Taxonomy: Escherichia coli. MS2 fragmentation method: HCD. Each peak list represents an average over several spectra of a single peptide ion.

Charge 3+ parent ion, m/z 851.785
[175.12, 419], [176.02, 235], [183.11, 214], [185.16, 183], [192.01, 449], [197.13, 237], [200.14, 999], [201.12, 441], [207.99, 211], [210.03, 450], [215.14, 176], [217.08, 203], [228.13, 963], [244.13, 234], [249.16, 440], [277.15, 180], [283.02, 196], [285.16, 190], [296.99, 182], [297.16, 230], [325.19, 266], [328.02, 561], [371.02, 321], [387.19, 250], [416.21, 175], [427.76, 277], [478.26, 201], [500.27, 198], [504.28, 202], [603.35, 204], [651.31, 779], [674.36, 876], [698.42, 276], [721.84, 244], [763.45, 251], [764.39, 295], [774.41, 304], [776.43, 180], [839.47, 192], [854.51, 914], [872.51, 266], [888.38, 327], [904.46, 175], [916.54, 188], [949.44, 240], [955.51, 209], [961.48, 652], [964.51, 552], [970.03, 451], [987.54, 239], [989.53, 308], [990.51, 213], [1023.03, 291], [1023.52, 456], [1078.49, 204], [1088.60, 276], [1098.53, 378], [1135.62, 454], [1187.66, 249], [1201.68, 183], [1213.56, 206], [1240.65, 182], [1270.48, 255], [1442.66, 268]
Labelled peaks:
854.51	y8-H2O
970.03	y18++
201.12	b2
427.76	y8-H2O++
325.19	PVQ internal
872.51	y8
1187.66	y11
987.54	y9
244.13	y4-NH3++
183.11	b2-H2O
603.35	y5
504.28	y4
Top hit: TVN(+0.98)GLEPVQQGEITVDGIVVNDKK
Match confidence: 90%
Alternative assignments: -
Modified residues: deamidation on N3; Bond coverage: 7 of 23